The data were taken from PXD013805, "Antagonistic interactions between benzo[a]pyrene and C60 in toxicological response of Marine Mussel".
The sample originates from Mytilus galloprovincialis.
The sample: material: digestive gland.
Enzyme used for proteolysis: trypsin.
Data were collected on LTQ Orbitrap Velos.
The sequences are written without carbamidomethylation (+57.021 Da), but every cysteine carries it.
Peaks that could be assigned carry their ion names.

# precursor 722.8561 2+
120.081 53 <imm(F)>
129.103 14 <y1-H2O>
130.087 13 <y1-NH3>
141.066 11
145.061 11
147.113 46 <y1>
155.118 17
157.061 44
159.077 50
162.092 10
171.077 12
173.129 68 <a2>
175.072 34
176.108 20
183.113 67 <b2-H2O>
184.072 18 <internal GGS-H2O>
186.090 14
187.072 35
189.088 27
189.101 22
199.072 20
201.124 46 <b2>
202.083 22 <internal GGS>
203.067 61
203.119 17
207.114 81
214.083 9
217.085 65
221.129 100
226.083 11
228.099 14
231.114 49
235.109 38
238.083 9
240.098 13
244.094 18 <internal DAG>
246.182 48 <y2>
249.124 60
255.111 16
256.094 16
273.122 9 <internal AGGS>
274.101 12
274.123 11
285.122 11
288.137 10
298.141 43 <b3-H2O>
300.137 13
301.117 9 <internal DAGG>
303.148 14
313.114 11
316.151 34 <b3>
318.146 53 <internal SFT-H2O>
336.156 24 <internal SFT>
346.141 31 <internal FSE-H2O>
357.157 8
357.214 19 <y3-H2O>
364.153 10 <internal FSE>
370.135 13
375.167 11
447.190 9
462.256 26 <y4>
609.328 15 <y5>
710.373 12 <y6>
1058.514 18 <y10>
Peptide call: LSDAGGSFTFSEVK (prob. 99%)
Chemical formula: C64H97N15O23; Calculated mass: 1443.6882 Da; Error: +6.6 ppm; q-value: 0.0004; Source protein: Actin-modulator (MGAL_10B082711, A0A8B6HGI4); Measured neutral mass: 1443.698 Da; Residues whose order the peaks leave open: L1-S2, G5-F8, S11-E12